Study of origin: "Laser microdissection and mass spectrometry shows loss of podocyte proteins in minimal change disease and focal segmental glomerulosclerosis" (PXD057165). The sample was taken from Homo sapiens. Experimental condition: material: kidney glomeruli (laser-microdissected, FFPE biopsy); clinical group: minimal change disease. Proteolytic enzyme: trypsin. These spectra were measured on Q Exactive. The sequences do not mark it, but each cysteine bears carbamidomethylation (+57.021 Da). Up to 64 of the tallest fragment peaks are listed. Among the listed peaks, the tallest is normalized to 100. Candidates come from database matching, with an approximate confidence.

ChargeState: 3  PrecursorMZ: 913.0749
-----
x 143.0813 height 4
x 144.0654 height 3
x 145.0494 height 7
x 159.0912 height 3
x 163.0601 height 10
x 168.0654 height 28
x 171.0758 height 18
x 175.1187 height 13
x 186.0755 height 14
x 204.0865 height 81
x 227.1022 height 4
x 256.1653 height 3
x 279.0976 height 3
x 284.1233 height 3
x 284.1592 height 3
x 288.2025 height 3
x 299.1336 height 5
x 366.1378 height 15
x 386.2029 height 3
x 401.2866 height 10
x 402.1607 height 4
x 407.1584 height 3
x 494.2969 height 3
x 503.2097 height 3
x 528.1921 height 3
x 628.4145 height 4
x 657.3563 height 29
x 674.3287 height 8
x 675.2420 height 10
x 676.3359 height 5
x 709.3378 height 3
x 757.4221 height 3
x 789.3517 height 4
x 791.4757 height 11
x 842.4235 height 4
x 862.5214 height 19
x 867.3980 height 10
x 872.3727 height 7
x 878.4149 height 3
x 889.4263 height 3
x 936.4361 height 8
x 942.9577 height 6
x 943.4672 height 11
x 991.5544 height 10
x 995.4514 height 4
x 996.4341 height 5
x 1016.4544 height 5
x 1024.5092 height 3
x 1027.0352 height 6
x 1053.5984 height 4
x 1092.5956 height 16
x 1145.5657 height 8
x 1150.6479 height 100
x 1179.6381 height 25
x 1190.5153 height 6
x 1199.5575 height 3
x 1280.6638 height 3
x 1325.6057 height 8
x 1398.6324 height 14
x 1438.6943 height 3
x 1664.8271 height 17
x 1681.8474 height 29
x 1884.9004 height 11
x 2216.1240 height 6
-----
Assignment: TAN(HexNAc2Hex4)DTSTEAYNLLLR isolated at M+1 (90%)
Formula: C111H182N22O57
Bond coverage: 10 of 14
Taxon: Homo sapiens
Stretches of unproven order: T1-D4, N11-L12
Fragment ions:
144.0654 ox HexNAc fragment
168.0654 ox HexNAc-2H2O
175.1187 y1
186.0755 ox HexNAc-H2O
204.0865 ox HexNAc
288.2025 y2
366.1378 ox HexHexNAc
401.2866 y3
402.1607 b4
503.2097 b5
528.1921 ox Hex2HexNAc
628.4145 y5
791.4757 y6
862.5214 y7
942.9577 Y1^2
943.4672 Y1^2 M+1
991.5544 y8
1092.5956 y9
1179.6381 y10
1681.8474 Y0
1884.9004 Y1